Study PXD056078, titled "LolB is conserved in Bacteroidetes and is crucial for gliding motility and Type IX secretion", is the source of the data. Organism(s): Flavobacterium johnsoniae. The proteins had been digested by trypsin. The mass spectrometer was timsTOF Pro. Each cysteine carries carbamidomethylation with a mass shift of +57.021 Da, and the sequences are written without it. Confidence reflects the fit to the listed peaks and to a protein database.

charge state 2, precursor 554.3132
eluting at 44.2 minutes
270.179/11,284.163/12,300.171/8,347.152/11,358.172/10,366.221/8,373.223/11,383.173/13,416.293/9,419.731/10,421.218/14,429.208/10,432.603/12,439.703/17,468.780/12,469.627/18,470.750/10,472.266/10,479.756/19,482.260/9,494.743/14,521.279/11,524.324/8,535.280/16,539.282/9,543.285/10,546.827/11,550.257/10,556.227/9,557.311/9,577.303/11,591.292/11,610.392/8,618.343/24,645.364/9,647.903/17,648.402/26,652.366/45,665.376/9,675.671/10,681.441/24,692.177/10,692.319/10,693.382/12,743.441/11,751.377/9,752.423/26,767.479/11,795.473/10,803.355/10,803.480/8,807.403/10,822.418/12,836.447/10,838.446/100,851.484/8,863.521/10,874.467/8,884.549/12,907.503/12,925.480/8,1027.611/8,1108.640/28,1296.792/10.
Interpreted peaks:
270.179 b3
419.731 y7(2+)
482.260 y4
539.282 y5
652.366 y6
838.446 y7
Candidates:
1. GVIWIGTFSK (firm, 99%)
PTMs: none
Chemical formula: C54H82N12O13
Monoisotopic mass: 1106.6124 Da
Share of listed intensity explained: 21%
Bond coverage: 4 of 9
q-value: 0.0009
Precursor neutral mass: 1106.612 Da